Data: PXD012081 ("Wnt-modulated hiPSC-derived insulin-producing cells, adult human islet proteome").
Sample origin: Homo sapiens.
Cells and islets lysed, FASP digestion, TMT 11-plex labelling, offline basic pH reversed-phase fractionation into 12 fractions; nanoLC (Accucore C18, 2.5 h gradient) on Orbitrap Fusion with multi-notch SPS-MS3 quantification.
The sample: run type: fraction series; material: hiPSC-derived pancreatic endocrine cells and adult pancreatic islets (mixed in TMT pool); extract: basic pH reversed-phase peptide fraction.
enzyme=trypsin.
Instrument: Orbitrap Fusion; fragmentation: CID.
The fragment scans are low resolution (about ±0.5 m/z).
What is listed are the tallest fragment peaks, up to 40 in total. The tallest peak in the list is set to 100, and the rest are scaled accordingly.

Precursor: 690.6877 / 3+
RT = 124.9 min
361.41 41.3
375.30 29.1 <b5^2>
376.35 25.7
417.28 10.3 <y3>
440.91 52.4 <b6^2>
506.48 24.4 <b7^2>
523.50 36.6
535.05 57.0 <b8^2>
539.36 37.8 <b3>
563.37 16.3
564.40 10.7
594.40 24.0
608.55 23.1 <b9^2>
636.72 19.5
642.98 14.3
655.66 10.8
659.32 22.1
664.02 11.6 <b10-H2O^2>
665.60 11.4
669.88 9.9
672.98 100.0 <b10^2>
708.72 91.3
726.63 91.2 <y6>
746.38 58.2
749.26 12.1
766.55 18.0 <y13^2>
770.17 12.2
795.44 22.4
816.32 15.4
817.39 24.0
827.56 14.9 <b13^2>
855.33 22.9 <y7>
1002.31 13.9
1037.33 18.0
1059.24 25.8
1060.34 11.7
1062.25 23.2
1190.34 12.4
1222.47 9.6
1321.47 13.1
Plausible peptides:
1) (tmt)-GDHPIMMGFEPLVNQR (prob. 99%)
Modified residues: a TMT 6/10/11-plex tag on the N-terminus | Explained intensity: 45% | Protein: N-alpha-acetyltransferase 35, NatC auxiliary subunit (NAA35, Q5VZE5) | Species: Homo sapiens | Order not fixed by the main ion series: G1-H3, P4-I5, P11-V13, N14-R16